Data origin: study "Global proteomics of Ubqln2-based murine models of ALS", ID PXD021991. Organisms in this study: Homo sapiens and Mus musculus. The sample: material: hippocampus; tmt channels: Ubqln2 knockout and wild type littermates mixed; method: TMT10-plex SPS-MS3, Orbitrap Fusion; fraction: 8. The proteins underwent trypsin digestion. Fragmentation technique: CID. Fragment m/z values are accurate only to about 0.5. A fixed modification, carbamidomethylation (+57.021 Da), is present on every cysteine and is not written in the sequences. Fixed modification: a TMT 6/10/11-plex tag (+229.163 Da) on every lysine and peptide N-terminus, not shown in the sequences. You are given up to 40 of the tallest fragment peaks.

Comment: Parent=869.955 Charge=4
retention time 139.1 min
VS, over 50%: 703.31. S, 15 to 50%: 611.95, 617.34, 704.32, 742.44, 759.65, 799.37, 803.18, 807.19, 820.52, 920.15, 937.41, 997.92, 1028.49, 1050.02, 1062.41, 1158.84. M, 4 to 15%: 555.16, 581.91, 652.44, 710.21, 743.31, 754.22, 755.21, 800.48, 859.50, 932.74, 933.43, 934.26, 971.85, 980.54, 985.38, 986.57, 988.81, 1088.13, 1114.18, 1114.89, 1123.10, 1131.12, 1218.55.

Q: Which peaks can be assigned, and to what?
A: y4 (703.31); y8++ (652.44); y10++ +LT (759.65); y11++ +S (803.18); y13++ +ME (933.43); y14++ +E (997.92); y15++ +E (1062.41); y16+++ +H (754.22); b6 (799.37); b7 +W (985.38); b11++ (742.44); b12++ +E (807.19); b15++ +MES (980.54); b18++ +LTA (1123.10); b19++ +A (1158.84); b18-H2O++ (1114.18); y4 M+1 (704.32); b6 M+1 (800.48); b7 M+1 (986.57)

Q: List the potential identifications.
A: TPTGNVWMTHEEMESLTAATKPETK
Probability correct: 99%